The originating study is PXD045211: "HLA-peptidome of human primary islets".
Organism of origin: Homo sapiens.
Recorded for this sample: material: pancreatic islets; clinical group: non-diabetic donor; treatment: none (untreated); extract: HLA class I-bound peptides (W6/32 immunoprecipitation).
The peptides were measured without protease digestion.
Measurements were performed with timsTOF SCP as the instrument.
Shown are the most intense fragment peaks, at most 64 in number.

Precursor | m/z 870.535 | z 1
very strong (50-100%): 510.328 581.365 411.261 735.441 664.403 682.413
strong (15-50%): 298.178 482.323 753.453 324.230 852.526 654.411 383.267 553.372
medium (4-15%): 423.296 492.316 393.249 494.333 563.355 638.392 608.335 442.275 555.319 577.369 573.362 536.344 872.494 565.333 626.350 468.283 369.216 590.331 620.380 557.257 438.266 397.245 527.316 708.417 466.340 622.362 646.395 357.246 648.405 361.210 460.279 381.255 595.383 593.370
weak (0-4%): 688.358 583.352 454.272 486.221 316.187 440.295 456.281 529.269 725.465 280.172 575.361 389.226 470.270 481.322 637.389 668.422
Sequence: SPILVATAV
ID confidence: 0.99
Theoretical neutral mass: 869.5222 Da
Intensity explained: 75%
Bonds covered: 6 of 8
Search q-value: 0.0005
Order not shown by the fragments: S1-I3
Peak annotations: 298.178 is b3 | 324.230 is PIL internal | 361.210 is y4 | 383.267 is a4 | 393.249 is b4-H2O | 411.261 is b4 | 423.296 is PILV internal | 442.275 is y5-H2O | 460.279 is y5 | 492.316 is b5-H2O | 494.333 is PILVA internal | 510.328 is b5 | 553.372 is a6 | 563.355 is b6-H2O | 573.362 is y6 | 581.365 is b6 | 595.383 is PILVAT internal | 654.411 is a7 | 664.403 is b7-H2O | 682.413 is b7 | 725.465 is a8 | 735.441 is b8-H2O | 753.453 is b8 | 852.526 is parent-H2O